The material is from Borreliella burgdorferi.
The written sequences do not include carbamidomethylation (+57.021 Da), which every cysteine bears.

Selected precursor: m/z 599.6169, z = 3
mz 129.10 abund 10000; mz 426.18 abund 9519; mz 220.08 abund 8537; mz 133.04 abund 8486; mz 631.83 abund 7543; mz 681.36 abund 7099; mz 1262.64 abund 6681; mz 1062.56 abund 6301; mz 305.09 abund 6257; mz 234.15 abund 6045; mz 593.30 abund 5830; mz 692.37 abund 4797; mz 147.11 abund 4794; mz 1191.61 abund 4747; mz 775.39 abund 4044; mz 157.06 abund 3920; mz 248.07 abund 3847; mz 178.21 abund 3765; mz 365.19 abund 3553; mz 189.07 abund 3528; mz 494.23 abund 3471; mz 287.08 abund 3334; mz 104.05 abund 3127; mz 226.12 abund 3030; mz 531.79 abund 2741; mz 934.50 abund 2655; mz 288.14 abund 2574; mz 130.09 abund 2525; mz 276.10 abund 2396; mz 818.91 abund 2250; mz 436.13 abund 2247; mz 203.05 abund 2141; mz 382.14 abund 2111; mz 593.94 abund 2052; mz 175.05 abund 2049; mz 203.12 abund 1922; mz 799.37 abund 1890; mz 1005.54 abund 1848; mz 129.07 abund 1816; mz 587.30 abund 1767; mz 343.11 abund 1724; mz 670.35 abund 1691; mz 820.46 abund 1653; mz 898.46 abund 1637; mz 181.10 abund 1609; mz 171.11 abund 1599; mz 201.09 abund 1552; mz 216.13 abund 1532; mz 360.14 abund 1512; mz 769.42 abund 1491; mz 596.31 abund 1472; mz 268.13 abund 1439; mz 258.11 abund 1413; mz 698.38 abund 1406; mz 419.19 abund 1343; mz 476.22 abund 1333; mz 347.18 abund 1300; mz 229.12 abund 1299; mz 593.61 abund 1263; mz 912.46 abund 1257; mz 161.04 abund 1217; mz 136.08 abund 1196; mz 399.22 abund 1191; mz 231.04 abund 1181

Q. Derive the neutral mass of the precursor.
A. By the relation M = (m/z − 1.00728) × 3, M is 1795.829 Da.

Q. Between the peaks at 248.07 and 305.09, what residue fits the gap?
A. Delta = 57.02; match: glycine (G) (residue mass 57.02).

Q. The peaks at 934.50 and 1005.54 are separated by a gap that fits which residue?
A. The difference is 71.04, which corresponds to alanine (A), residue mass 71.04.

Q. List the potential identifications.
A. CSGMVAEGANKVVEMSK
How sure: 0.99

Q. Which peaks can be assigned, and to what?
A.
104.05	imm(M)
129.07	GA internal
129.10	y1-H2O
130.09	y1-NH3
133.04	a1
147.11	y1
171.11	VA internal
189.07	GM internal
201.09	AE internal
216.13	y2-H2O
220.08	a2
229.12	VE internal
234.15	y2
248.07	b2
258.11	AEG internal
276.10	SGM internal
287.08	b3-H2O
288.14	GMV internal
305.09	b3
347.18	y3-H2O
365.19	y3
436.13	b4
476.22	y4-H2O
494.23	y4
531.79	y10(2+)
587.30	y11-H2O(2+)
593.30	y5
593.61	precursor-H2O(3+)
593.94	precursor-NH3(3+)
596.31	y11(2+)
631.83	y12(2+)
681.36	y13(2+)
692.37	y6
775.39	y15(2+)
818.91	y16(2+)
820.46	y7
934.50	y8
1005.54	y9
1062.56	y10
1191.61	y11
1262.64	y12

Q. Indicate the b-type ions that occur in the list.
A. b2, b3 and b4.

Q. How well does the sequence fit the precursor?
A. Calc. m/z 599.6162, error +1.2 ppm.